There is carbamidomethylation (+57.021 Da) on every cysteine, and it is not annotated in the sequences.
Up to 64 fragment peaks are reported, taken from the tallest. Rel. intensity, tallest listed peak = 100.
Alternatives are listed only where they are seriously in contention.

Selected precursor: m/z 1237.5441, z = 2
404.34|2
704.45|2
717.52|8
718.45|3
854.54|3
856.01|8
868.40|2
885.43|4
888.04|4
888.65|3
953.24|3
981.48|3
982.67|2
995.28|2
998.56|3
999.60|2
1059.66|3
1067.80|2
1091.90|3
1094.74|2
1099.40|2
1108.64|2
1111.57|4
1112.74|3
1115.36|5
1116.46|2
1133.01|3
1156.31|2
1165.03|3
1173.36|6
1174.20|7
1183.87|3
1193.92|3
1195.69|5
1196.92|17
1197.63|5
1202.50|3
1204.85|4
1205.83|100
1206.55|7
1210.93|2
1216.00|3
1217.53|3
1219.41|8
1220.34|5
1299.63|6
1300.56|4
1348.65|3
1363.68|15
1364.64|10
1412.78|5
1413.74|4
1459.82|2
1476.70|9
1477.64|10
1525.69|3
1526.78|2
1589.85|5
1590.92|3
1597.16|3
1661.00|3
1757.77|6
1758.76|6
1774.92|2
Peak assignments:
717.52  y6
854.54  y7 +H
1363.68  y11
1476.70  y12 +I
1589.85  y13 +I
1774.92  y15 +NA
888.04  y15++
885.43  b7
998.56  b8 +I
1111.57  b9 +I
1757.77  b14
868.40  b7-NH3
981.48  b8-NH3
1195.69  b10-NH3
718.45  y6 iso1
982.67  b8-NH3 iso1
999.60  b8 iso1
1112.74  b9 iso1
1364.64  y11 iso1
1477.64  y12 iso1
1590.92  y13 iso1
1758.76  b14 iso1
Interpretation: YEEYDNAIITM(ox)M(ox)NHPTDAWK
Confidence: high
PTMs: oxidation on M11 and oxidation on M12 | Precursor mass error: +6.9 ppm | Intensity explained: 30% | Cleavages seen: 6 of 19 | Neutral mass: 2473.074 Da

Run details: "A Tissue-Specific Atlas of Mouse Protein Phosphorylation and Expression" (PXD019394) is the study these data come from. Sample from Mus musculus. Sample details: run type: fraction series; material: brain; extract: whole proteome, in-gel tryptic digest; fraction: 3. Protease for the digest: trypsin. Fragment spectra were generated by CID and measured on LTQ Orbitrap. Fragment tolerance: 0.5 m/z.